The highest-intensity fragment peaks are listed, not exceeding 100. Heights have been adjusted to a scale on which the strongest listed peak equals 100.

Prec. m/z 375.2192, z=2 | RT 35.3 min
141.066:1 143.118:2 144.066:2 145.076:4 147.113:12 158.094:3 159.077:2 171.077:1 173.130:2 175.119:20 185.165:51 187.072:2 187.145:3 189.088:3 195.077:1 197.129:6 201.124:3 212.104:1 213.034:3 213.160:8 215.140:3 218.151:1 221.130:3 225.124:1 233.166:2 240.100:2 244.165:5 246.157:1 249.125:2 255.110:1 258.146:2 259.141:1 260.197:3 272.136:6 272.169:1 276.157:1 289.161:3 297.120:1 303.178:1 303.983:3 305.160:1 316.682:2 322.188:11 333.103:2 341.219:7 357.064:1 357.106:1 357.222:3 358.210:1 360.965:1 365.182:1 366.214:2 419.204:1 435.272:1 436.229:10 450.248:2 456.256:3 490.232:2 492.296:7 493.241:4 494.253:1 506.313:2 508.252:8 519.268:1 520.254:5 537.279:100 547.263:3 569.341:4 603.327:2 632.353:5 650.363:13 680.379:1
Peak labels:
- internal SA-H2O, 141.07
- y1-NH3, 158.09
- internal SA, 159.08
- internal IS-CO, 173.13
- y1, 175.12
- a2, 185.17
- internal IS, 201.12
- b2, 213.16
- y2-NH3, 305.16
- y6-H2O 2+, 316.68
- y2, 322.19
- precursor-H2O 2+, 366.21
- y4, 450.25
- y5-H2O, 519.27
- y5-NH3, 520.25
- y5, 537.28
- y6-H2O, 632.35
- y6, 650.36
Hits:
#1 VISAGFR	fairly confident
Formula: C34H56N10O9 | Monoisotopic mass: 748.4232 Da | Mass error: +0.9 ppm | Protein match: Transmembrane protein 156 (TMEM156, A0AAA9TRG0) | Position in protein: 272-278 | Measured neutral mass: 748.424 Da | Order not shown by the fragments: A4-G5

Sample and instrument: Sampled organism(s): Bos taurus. Experimental condition: material: testes parenchyma. Protease for the digest: trypsin. The mass spectrometer used was Q Exactive, with HCD as the fragmentation method.